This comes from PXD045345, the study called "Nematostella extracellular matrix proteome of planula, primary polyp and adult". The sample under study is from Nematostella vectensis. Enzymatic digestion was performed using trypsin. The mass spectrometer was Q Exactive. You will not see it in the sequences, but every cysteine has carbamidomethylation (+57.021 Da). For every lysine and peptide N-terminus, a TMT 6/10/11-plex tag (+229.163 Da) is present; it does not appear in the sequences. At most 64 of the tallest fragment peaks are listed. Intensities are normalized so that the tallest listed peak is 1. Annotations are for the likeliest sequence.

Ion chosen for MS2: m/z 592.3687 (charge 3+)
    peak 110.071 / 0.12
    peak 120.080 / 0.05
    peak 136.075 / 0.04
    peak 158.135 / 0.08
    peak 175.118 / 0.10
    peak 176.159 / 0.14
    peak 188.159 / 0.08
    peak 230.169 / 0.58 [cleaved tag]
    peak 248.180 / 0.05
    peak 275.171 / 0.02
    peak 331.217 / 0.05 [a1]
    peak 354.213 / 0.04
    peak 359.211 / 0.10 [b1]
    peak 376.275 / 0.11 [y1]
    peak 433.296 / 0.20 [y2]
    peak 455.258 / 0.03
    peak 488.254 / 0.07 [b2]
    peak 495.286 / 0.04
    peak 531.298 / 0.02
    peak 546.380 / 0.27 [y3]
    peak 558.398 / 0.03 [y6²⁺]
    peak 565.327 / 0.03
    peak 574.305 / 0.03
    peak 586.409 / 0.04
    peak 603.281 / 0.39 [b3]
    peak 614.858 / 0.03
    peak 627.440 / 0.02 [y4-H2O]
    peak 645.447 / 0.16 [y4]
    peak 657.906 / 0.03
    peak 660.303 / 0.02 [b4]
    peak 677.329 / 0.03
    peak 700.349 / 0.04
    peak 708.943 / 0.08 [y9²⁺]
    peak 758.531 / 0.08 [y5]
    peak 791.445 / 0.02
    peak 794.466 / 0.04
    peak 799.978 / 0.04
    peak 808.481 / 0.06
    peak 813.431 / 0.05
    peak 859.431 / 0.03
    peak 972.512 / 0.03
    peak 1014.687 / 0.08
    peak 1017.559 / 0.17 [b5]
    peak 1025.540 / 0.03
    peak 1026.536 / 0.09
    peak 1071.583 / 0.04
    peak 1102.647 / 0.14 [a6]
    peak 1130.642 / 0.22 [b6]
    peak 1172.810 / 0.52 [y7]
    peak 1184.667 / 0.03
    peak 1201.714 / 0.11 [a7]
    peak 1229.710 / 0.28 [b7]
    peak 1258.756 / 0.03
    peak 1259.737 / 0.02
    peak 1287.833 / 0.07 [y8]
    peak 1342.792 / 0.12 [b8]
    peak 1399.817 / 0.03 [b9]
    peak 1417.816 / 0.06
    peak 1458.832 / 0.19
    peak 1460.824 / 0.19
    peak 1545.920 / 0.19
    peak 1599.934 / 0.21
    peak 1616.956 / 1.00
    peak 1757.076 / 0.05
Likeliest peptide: EEDGKLVLGK [almost certain, 99%]
PTMs: only the fixed ones; Chemical formula: C71[13C]12H142N15[15N]3O23; Calculated mass: 1774.0809 Da; Explained intensity: 52%; Backbone bonds with an ion: 9 of 9; Taxon: Nematostella vectensis